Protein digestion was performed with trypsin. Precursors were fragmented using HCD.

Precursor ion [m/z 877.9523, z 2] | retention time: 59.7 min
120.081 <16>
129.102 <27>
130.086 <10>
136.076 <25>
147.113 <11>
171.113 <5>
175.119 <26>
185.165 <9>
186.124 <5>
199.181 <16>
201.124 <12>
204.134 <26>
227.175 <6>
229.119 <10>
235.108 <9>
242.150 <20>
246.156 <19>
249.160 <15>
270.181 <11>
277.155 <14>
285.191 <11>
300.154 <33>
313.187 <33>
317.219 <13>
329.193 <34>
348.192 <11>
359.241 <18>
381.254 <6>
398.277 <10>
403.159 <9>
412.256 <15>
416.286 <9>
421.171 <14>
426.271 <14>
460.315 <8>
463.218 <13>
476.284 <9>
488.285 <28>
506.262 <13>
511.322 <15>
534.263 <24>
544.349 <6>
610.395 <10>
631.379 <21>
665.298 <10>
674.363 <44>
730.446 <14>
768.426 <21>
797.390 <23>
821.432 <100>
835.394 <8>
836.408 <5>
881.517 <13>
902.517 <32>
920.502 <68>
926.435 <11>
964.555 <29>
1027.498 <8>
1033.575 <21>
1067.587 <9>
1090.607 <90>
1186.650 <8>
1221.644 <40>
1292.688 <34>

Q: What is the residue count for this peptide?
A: It has 15 residues.

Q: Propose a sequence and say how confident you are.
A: ADIYAMGLVFWEIAR (99%)

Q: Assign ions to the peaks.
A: 821.43 y6, 1090.61 y9, 920.50 y7, 674.36 y5, 1221.64 y10, 1292.69 y11, 300.15 b3, 488.29 y4, 175.12 y1, 136.08 Y immonium, 534.26 b5, 1033.58 y8, 246.16 y2, 359.24 y3, 120.08 F immonium, 249.16 int IY-CO, 277.16 int IY, 506.26 a5, 463.22 b4, 201.12 int DI-CO, 348.19 int IYA, 270.18 int GLV, 665.30 b6, 229.12 int DI, 235.11 int YA, 835.39 b8, 171.11 int GL

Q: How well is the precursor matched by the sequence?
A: The deviation from the calculated m/z of 877.9504 is +2.2 ppm.

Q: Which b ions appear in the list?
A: b3, b4, b5, b6 and b8.

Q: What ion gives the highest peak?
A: That's y6 at m/z 821.432, in other words the last 6 residues (FWEIAR), charge 1+.